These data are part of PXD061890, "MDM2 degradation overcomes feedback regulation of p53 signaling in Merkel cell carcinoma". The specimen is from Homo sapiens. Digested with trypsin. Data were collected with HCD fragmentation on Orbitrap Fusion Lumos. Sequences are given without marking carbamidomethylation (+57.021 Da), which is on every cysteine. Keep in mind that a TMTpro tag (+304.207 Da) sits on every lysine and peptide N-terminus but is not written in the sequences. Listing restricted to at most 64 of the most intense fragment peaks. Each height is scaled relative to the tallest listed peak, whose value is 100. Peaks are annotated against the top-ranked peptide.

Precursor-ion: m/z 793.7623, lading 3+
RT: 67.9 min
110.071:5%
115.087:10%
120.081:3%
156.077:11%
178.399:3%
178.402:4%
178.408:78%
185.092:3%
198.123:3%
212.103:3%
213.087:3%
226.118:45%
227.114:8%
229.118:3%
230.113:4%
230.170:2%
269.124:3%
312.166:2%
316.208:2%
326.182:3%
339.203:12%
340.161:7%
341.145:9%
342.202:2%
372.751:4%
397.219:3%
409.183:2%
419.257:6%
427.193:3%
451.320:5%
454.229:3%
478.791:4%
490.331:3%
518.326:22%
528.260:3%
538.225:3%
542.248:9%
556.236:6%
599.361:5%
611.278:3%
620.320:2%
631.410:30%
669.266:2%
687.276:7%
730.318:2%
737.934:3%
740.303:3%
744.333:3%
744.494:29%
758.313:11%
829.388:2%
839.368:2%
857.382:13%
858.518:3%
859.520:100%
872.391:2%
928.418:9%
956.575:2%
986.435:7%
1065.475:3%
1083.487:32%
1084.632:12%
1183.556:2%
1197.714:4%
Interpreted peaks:
ion	m/z
y1 +H	156.077
y2 +A	227.114
y3 +V	326.182
y4 +A	397.219
y5 +M	528.260
y7 +SE	744.333
y9 +GA	872.391
y11 +GG	986.435
y12 +P	1083.487
y12^2+	542.248
b1 +N	419.257
b2 +V	518.326
b3 +L	631.410
b4 +L	744.494
b5 +D	859.520
b6 +P	956.575
b7 +Q	1084.632
b8 +L	1197.714
y12-H2O	1065.475
a2	490.331
internal DP-CO	185.092
internal PQ-CO	198.123
internal PGG	212.103
internal DP	213.087
internal PQ	226.118
internal LD	229.118
internal PGGG	269.124
internal PQL	339.203
internal PGGGA	340.161
internal DPQ	341.145
internal LLD	342.202
internal PGGGAS	427.193
internal LDPQ	454.229
immonium H	110.071
Top candidate: NVLLDPQLVPGGGASEMAVAH
Reliability: very high
Other possibilities: -
PTMs: only the fixed ones | Molecular formula: C98[13C]7H172N26[15N]2O32S | Explained intensity: 66% | Protein match: T-complex protein 1 subunit gamma (CCT3, P49368) | Precursor neutral mass: 2378.265 Da | Specificity: one end was not made by the enzyme | Order taken from the database: G13-A14, S15-E16